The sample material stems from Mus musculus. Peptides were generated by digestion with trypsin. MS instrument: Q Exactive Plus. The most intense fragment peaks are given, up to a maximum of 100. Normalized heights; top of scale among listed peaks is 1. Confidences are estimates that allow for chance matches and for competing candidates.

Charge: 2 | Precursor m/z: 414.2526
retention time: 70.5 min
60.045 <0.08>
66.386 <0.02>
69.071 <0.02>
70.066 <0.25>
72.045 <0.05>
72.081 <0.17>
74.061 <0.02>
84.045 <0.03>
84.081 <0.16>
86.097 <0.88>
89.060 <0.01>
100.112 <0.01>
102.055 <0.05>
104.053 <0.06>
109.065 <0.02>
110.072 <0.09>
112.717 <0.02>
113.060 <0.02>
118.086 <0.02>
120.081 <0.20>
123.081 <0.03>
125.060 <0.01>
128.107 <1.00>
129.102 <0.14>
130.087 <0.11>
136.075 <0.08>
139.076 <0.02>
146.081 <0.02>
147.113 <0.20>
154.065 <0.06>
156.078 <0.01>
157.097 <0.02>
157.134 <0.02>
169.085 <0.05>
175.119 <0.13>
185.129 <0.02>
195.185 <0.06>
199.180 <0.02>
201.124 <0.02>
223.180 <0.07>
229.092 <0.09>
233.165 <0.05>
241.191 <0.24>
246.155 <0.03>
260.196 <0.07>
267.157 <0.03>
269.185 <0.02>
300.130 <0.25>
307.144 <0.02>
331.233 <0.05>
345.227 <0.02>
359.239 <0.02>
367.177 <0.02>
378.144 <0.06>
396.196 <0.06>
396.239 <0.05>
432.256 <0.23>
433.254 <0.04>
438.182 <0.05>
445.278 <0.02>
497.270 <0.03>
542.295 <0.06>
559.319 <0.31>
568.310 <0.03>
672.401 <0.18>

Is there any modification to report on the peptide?
Yes, this peptide has acetylation on the N-terminus.

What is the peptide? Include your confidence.
(ac)-LINNAIK
Est. probability: 0.85
Alternatives: nothing close

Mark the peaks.
147.113: y1
260.196: y2
331.233: y3
445.278: y4
559.319: y5
672.401: y6
269.185: b2
497.270: b4
568.310: b5
129.102: y1-18
130.087: y1-17
542.295: y5-17
128.107: a1
241.191: a2
157.134: internal-AI-28
185.129: internal-AI
229.092: internal-NN
300.130: internal-NNA
84.081: imm. K-17
86.097: imm. L/I

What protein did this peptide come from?
AP-2 complex subunit alpha-1 (Ap2a1, P17426), residues 111 to 117 (other genes whose proteins hold it: 2).

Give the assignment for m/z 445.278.
It is y4 at m/z 445.278: the last 4 residues (NAIK), charge 1+.

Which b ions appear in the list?
b2, b4 and b5.